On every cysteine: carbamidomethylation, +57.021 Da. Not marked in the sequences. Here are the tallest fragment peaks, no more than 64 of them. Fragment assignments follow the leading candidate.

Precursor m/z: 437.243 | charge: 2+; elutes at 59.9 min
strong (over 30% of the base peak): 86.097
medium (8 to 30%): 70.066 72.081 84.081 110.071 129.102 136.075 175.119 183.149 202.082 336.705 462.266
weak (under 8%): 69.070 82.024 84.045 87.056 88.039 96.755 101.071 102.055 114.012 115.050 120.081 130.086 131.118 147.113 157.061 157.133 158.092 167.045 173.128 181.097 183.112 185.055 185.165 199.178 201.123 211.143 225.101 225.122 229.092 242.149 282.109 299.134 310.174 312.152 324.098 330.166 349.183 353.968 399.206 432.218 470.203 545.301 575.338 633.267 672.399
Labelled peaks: 175.119 (y1); 349.183 (y3); 462.266 (y4); 672.399 (y6); 336.705 (y6(2+)); 202.082 (b2); 299.134 (b3); 158.092 (y1-NH3); 185.055 (b2-NH3); 282.109 (b3-NH3); 173.128 (internal-IS-CO); 183.112 (internal-IS-H2O); 183.149 (internal-PI-CO); 201.123 (internal-IS); 211.143 (internal-PI); 70.066 (Imm-P); 86.097 (Imm-L/I); 87.056 (Imm-N)
Peptide call: SNPIISSR (prob. 99%)
PTMs: none; Formula: C36H64N12O13; Calculated mass: 872.4716 Da; Explained intensity: 62%; Cleavages seen: 5 of 7; Protein match: SH3 domain-containing protein (TRIADDRAFT_55897, B3RW62); Protein positions: 448-455; Measured neutral mass: 872.471 Da

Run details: The specimen is from Trichoplax sp. H2. Conditions of this sample: material: whole animals. The digestion used trypsin. These are HCD spectra acquired on Q Exactive.